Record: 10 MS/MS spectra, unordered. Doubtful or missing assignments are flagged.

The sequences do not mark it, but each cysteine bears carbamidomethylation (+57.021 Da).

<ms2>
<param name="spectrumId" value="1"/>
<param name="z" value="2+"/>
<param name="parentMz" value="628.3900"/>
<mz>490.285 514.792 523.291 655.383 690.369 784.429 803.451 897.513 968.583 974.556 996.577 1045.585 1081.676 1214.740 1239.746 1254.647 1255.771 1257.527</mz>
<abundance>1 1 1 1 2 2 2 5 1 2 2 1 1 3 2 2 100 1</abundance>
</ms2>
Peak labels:
490.285 → b8-NH3++
655.383 → b5
784.429 → b6
897.513 → b7
968.583 → y8-H2O
996.577 → b8
1081.676 → y9-H2O
1255.771 → prec
Likeliest peptide: RLNAK[Lactyl]EIVLK
Conf.: 0.40
Also possible: n/a

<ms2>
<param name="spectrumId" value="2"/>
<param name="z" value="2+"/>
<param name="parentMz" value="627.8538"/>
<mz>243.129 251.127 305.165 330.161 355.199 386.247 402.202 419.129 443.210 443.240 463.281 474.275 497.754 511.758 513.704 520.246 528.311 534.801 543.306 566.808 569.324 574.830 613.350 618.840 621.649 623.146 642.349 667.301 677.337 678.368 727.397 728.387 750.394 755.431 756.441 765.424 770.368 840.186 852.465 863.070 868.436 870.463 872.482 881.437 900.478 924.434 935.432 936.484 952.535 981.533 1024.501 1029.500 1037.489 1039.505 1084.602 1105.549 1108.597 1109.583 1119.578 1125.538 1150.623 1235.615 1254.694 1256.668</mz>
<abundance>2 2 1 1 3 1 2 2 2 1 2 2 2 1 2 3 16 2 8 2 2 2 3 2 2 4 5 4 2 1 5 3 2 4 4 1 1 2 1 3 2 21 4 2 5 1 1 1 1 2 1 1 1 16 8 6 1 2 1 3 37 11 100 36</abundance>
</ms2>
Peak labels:
355.199 → b6-H2O++
528.311 → y5
569.324 → y10-H2O++
613.350 → b5
618.840 → prec-H2O++
642.349 → y6
727.397 → b6
755.431 → y7
852.465 → y8-H2O
870.463 → y8
1084.602 → y9
1108.597 → b10
1254.694 → prec
Likeliest peptide: VAK[hydroxyisobutyryl]DLNPGVQK
Conf.: 0.90
Also possible: n/a
PTMs: hydroxyisobutyrylation on K3

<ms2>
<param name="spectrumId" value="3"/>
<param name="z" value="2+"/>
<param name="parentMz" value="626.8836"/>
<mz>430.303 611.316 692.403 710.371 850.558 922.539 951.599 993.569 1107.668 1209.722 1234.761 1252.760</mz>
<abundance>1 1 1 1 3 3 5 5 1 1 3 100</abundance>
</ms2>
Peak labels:
430.303 → y4
611.316 → b5
850.558 → y8
922.539 → b8
951.599 → y9
993.569 → b9
1252.760 → prec
Likeliest peptide: SK[hydroxyisobutyryl]THAVLVALK
Conf.: 0.40
Also possible: n/a

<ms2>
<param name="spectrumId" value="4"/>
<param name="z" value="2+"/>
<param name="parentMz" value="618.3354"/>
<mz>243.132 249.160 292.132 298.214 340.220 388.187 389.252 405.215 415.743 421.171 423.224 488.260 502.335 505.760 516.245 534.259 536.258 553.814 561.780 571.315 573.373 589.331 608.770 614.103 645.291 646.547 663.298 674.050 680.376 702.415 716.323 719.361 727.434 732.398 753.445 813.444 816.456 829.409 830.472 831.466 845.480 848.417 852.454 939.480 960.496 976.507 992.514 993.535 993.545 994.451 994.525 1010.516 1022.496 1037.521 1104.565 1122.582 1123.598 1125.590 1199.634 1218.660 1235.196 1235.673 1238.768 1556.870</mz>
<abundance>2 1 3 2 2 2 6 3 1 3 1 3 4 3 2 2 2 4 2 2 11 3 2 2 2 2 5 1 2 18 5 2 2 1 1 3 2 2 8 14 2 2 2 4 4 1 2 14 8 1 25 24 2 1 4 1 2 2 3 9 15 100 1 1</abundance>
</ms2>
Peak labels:
243.132 → b2
388.187 → b3-H2O
389.252 → y2
405.215 → int. IYQ
415.743 → y6++
421.171 → int. YQE
488.260 → y7-H2O++
502.335 → y3
516.245 → b4-H2O
534.259 → b4
553.814 → y8++
573.373 → y4
645.291 → b5-H2O
663.298 → b5
702.415 → y5
716.323 → b6-H2O
813.444 → y6-NH3
829.409 → b7-H2O
830.472 → y6
976.507 → y7-NH3
993.535 → y7
Likeliest peptide: EIYQEALK[hydroxyisobutyryl]R
Conf.: 0.90
Also possible: n/a
PTMs: hydroxyisobutyrylation on K8

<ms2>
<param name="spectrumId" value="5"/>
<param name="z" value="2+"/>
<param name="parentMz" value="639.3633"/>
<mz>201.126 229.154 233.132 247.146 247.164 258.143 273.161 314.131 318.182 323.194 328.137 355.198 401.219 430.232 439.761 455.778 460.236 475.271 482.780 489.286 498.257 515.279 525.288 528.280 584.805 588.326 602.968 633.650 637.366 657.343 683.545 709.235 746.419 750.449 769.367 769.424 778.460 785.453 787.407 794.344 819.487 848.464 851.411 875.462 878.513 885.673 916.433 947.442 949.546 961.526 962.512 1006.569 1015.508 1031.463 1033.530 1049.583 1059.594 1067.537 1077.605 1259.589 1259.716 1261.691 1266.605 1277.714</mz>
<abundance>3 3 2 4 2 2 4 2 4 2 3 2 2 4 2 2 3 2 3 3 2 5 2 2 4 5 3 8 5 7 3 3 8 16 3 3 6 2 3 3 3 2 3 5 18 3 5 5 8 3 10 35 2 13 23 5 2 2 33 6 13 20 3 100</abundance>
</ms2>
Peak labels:
201.126 → b2
439.761 → y6++
475.271 → y7++
528.280 → b6
637.366 → y4
750.449 → y5
878.513 → y6
949.546 → y7
1006.569 → y8
1059.594 → y9-H2O
1077.605 → y9
1277.714 → prec
Likeliest peptide: SLAGAQLK[hydroxyisobutyryl]TFR
Conf.: 0.90
Also possible: n/a
PTMs: hydroxyisobutyrylation on K8

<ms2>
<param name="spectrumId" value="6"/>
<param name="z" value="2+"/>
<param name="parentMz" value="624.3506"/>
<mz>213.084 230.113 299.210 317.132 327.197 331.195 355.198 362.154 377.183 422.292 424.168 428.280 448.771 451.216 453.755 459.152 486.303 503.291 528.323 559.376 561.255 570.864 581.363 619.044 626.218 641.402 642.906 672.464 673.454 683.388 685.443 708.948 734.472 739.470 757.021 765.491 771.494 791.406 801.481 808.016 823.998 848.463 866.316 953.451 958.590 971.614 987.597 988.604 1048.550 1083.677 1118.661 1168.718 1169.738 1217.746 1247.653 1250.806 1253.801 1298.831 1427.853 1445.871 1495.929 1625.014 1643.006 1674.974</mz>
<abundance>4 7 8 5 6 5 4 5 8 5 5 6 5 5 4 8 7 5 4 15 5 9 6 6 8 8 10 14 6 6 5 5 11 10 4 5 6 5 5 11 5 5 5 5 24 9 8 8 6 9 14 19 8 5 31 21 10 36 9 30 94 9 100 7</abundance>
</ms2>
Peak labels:
459.152 → b4-H2O
559.376 → y4
672.464 → y5
987.597 → y8
988.604 → y8 iso1
1118.661 → y9
Likeliest peptide: EMTDVLK[hydroxyisobutyryl]VVK
Conf.: 0.35
Also possible: n/a

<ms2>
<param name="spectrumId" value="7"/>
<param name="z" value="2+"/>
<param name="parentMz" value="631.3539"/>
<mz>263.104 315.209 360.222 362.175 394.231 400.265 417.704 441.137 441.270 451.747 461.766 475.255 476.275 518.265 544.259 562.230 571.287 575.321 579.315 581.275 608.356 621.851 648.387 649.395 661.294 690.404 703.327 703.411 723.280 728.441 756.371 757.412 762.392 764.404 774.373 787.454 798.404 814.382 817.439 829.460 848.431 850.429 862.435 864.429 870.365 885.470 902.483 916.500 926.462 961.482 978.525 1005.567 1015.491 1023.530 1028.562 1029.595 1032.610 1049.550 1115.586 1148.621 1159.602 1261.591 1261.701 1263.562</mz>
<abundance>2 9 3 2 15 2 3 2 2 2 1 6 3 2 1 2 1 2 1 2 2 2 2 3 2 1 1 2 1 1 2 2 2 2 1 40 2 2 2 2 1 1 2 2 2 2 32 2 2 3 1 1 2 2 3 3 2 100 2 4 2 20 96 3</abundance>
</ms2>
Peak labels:
263.104 → int. FD
360.222 → b3
394.231 → y6++
451.747 → y7++
475.255 → b4
476.275 → y4
690.404 → y5
787.454 → y6
902.483 → y7
1028.562 → b8
1049.550 → y8
1115.586 → b9
1148.621 → y9
1261.701 → prec
Likeliest peptide: LVFDPK[hydroxyisobutyryl]ELSK
Conf.: 0.90
Also possible: n/a
PTMs: hydroxyisobutyrylation on K6

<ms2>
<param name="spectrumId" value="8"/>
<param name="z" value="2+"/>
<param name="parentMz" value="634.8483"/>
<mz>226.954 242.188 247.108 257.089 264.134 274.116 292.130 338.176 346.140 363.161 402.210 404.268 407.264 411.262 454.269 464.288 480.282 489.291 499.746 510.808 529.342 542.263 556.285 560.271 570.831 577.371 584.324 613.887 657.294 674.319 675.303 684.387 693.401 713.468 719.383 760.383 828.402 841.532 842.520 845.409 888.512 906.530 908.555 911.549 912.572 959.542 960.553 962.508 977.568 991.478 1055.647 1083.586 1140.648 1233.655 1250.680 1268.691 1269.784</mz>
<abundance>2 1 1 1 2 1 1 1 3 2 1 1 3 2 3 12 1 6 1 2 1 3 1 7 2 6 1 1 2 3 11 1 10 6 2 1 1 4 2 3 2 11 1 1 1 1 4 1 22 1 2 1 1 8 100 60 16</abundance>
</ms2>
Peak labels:
242.188 → y2-H2O
264.134 → a2
274.116 → b2-H2O
292.130 → b2
346.140 → b3-NH3
407.264 → y3
464.288 → y4
480.282 → y8-H2O++
489.291 → y8++
560.271 → b4-NH3
577.371 → y5
674.319 → b5-H2O
675.303 → b5-NH3
845.409 → b7-NH3
888.512 → y7-H2O
906.530 → y7
977.568 → y8
1268.691 → prec
Likeliest peptide: QYAK[hydroxyisobutyryl]DIGFIK
Conf.: 0.90
Also possible: n/a
PTMs: hydroxyisobutyrylation on K4

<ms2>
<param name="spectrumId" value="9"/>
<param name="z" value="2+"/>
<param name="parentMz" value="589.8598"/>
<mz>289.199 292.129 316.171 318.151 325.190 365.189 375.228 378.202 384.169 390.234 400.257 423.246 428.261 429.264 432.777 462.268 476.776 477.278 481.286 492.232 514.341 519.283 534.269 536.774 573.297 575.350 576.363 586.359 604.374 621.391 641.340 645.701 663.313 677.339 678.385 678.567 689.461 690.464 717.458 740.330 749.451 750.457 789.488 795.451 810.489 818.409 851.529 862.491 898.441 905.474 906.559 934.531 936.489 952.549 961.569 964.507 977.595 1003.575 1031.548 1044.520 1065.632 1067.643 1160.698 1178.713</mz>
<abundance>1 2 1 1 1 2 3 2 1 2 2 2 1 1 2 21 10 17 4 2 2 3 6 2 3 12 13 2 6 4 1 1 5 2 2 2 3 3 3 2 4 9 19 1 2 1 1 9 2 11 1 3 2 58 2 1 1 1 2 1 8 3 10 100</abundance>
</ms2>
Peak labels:
375.228 → y3
390.234 → b3
462.268 → y4
476.776 → y7++
575.350 → y5
586.359 → b4-H2O
604.374 → b4
689.461 → a5
717.458 → b5
789.488 → y6
934.531 → y7-H2O
952.549 → y7
1065.632 → y8
1178.713 → prec
Likeliest peptide: LLYK[hydroxyisobutyryl]LSTVR
Conf.: 0.90
Also possible: n/a
PTMs: hydroxyisobutyrylation on K4

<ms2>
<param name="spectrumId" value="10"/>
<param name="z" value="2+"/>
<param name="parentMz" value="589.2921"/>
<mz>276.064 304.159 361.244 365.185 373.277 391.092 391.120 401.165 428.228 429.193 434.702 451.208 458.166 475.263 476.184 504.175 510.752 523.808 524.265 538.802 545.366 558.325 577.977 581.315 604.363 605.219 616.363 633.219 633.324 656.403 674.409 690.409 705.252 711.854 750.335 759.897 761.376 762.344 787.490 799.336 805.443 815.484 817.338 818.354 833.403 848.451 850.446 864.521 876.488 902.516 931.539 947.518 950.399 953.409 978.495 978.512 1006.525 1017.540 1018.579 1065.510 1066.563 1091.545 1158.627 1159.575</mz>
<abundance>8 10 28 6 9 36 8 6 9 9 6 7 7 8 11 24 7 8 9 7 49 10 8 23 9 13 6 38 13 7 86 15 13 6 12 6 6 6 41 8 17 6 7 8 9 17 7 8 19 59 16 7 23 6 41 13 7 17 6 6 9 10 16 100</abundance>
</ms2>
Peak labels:
276.064 → b2
361.244 → y2
391.092 → b3
476.184 → a4
504.175 → b4
545.366 → y4
605.219 → a5
633.219 → b5
656.403 → y5-H2O
674.409 → y5
787.490 → y6
799.336 → b7-H2O
817.338 → b7
902.516 → y7
1017.540 → y8
Likeliest peptide: CDDLEALK[hydroxyisobutyryl]K
Conf.: 0.75
Also possible: CDDLEALKK[hydroxyisobutyryl] 0.15
Same sequence; the site is what is uncertain.

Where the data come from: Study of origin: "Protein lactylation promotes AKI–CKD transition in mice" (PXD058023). Species: Mus musculus. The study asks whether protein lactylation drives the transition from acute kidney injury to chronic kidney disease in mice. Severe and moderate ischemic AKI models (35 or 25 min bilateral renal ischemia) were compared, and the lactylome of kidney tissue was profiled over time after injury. Peptides were generated by digestion with trypsin. Source instrument: timsTOF Pro. Note that fragments of known charge are reported as if singly charged.